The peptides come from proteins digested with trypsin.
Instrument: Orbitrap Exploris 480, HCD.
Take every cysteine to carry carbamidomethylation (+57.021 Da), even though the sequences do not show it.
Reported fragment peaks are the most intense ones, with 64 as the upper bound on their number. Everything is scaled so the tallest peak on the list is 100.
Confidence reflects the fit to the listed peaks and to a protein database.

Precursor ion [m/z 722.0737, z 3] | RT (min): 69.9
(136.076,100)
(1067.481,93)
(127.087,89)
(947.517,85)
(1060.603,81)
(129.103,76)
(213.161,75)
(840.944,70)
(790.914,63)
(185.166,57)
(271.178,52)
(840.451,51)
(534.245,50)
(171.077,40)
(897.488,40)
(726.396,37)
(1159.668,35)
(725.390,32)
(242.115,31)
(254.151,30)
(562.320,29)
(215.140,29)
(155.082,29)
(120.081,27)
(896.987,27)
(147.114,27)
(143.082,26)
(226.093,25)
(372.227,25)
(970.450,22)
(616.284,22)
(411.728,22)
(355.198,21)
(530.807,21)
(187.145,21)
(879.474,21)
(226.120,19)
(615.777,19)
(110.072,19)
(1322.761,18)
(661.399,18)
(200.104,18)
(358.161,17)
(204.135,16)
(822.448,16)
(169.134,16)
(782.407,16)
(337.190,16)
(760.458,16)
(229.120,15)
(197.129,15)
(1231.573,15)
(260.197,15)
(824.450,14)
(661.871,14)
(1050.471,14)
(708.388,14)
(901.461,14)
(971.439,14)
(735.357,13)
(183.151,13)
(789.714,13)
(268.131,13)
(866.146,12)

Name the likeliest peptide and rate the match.
VK(+43.01)TIVEEYVDGKVVSSQIK
Match probability: 90%

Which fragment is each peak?
147.114: y1; 260.197: y2; 562.320: y5; 661.399: y6; 760.458: y7; 1060.603: y10; 530.807: y10++; 1159.668: y11; 661.871: y12++; 726.396: y13++; 790.914: y14++; 840.451: y15++; 896.987: y16++; 947.517: y17++; 271.178: b2; 372.227: b3; 129.103: y1-H2O; 782.407: y14-NH3++; 254.151: b2-NH3; 127.087: b2-H2O++; 355.198: b3-NH3; 824.450: b7-H2O; 185.166: int(IV-CO); 187.145: int(TI-CO); 197.129: int(TI-H2O); 213.161: int(IV); 215.140: int(TI); 229.120: int(VE); 358.161: int(VEE); 136.076: imm Y; 897.488: y16++ isotope